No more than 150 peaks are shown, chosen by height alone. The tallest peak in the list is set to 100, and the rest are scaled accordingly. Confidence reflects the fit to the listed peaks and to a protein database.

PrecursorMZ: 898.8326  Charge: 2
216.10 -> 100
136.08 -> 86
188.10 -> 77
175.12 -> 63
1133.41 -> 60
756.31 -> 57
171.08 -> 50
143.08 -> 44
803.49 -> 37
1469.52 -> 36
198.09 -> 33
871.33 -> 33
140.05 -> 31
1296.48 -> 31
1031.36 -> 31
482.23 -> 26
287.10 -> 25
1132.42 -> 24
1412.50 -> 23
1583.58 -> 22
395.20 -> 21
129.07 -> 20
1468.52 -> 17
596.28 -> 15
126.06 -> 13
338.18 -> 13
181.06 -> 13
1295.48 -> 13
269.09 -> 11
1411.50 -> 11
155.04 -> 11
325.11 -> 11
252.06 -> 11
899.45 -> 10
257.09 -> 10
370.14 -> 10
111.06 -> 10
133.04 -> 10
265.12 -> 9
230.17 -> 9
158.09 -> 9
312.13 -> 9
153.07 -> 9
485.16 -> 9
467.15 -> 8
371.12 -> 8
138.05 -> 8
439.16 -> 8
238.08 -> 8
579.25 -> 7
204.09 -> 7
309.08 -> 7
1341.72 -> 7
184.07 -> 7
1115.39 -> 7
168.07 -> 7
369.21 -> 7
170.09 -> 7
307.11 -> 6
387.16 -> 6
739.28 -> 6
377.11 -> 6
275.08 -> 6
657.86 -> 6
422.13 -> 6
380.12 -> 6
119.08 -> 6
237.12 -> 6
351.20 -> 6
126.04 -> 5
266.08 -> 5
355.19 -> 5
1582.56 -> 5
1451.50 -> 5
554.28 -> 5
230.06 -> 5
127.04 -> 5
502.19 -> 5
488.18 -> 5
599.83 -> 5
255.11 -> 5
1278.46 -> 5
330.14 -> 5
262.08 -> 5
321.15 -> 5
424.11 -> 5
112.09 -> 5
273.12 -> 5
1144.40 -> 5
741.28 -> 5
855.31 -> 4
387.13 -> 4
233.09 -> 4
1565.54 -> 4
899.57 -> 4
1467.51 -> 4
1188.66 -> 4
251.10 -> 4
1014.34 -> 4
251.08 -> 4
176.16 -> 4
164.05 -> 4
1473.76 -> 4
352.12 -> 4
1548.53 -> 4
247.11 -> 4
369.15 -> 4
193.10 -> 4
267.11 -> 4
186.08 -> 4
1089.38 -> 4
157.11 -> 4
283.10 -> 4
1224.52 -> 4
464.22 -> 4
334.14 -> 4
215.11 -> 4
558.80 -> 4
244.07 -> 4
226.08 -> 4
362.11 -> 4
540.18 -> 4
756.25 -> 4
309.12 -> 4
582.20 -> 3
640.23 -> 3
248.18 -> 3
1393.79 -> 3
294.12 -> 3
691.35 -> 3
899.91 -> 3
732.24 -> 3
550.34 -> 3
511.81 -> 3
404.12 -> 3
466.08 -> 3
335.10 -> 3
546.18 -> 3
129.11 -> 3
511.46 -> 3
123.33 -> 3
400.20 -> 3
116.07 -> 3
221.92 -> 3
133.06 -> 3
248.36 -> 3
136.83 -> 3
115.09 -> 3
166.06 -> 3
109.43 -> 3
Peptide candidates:
1. NTNGDYTC(+57.02)DC(+57.02)NSGYR: confident
Modified residues: carbamidomethylation on C8 and carbamidomethylation on C10
Calculated mass: 1795.6526 Da
Share of listed intensity explained: 48%
Bonds covered: 13 of 14
Precursor neutral mass: 1795.651 Da
Order not shown by the fragments: N1-T2
Peak labels:
- y(1), 175.12
- y(2), 338.18
- y(3), 395.20
- y(4), 482.23
- y(5), 596.28
- y(6), 756.31
- y(7), 871.33
- y(8), 1031.36
- y(9), 1132.42
- y(10), 1295.48
- y(12), 1467.51
- b(2), 216.10
- b(3), 330.14
- b(4), 387.16
- b(5), 502.19
- y(1)-H2O, 157.11
- y(1)-NH3, 158.09
- y(2)-NH3, 321.15
- y(4)-H2O, 464.22
- y(5)-NH3, 579.25
- y(6)-NH3, 739.28
- y(8)-NH3, 1014.34
- y(9)-NH3, 1115.39
- y(10)-NH3, 1278.46
- b(2)-H2O, 198.09
- b(3)-H2O, 312.13
- b(4)-H2O, 369.15
- b(4)-NH3, 370.14
- b(5)-NH3, 485.16
- a(2), 188.10
- internal YT-CO, 237.12
- internal TC(+57.02)-H2O, 244.07
- internal YT-H2O, 247.11
- internal TNG-H2O, 255.11
- internal TC(+57.02), 262.08
- internal YT, 265.12
- internal TNG, 273.12
- internal C(+57.02)N, 275.08
- internal NGD, 287.10
- internal C(+57.02)NS, 362.11
- internal TC(+57.02)D, 377.11
- internal DYTC(+57.02), 540.18
- Imm-R-NH3, 112.09
- Imm-R, 129.11
- Imm-C(cam), 133.04
- Imm-Y, 136.08

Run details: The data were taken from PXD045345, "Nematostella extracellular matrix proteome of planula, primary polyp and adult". The biological material was derived from Nematostella vectensis. Sample details: material: decellularized mesoglea (extracellular matrix). For digestion, trypsin was used. The instrument was Q Exactive.